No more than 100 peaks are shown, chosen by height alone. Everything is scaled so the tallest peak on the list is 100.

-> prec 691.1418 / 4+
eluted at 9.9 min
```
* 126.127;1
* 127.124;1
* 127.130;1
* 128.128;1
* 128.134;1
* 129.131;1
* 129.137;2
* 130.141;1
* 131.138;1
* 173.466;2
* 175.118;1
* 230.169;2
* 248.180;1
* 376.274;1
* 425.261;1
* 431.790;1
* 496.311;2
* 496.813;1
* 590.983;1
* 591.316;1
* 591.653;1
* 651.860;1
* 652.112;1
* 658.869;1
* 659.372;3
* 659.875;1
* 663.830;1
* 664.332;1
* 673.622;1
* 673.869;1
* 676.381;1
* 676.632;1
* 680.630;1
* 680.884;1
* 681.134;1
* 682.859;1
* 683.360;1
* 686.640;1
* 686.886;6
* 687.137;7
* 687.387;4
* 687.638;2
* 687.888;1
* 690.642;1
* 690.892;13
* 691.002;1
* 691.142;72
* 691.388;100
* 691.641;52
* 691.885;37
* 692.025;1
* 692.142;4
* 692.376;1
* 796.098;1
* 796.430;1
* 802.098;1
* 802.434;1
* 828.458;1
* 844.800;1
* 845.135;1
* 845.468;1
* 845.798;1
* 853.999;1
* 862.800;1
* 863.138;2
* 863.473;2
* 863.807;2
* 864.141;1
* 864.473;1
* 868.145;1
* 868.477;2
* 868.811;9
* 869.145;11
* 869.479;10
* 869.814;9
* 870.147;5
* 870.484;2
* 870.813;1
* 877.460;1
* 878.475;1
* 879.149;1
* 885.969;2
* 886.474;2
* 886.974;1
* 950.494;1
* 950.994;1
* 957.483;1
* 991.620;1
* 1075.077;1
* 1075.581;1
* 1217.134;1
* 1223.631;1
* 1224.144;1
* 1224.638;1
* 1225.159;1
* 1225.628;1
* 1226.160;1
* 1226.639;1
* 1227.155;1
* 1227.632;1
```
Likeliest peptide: [+229.1629]-LNRPSEENK[+229.1629]EDEK[+229.1629]EK[+229.1629]
Est. probability: 0.99
Runners-up: none
Molecular formula: C107[13C]16H205N27[15N]4O39
Precursor neutral mass: 2760.538 Da
Stretches of unproven order: L1-R3, P4-E7, N8-E10, K13-E14
Annotated peaks: 126.127 -> reporter ion, 127.124 -> reporter ion, 127.130 -> reporter ion, 128.128 -> reporter ion, 128.134 -> reporter ion, 129.131 -> reporter ion, 129.137 -> reporter ion, 130.141 -> reporter ion, 131.138 -> reporter ion, 230.169 -> whole tag, 376.274 -> y1, 431.790 -> y3^2, 496.311 -> y4^2, 496.813 -> y4^2 M+1, 590.983 -> b11^3, 591.316 -> b11^3 M+1, 591.653 -> b11^3 M+2, 686.640 -> parent-18^4, 686.886 -> parent-17^4, 687.137 -> parent-17^4 M+1, 687.387 -> parent-17^4 M+2, 687.638 -> parent-17^4 M+3, 691.142 -> parent^4, 691.388 -> parent^4 M+1, 691.641 -> parent^4 M+2, 796.098 -> b14^3, 796.430 -> b14^3 M+1, 828.458 -> b10^2, 853.999 -> y8^2, 877.460 -> b11-17^2, 885.969 -> b11^2, 886.474 -> b11^2 M+1, 886.974 -> b11^2 M+2, 950.494 -> b12^2, 950.994 -> b12^2 M+1, 991.620 -> y4, 1075.077 -> y12^2, 1075.581 -> y12^2 M+1

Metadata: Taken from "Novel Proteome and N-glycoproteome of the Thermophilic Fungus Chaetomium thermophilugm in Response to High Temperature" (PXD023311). The material is from Thermochaetoides thermophila. The peptides result from digestion with trypsin. Fragment spectra were generated by HCD and measured on Q Exactive Plus.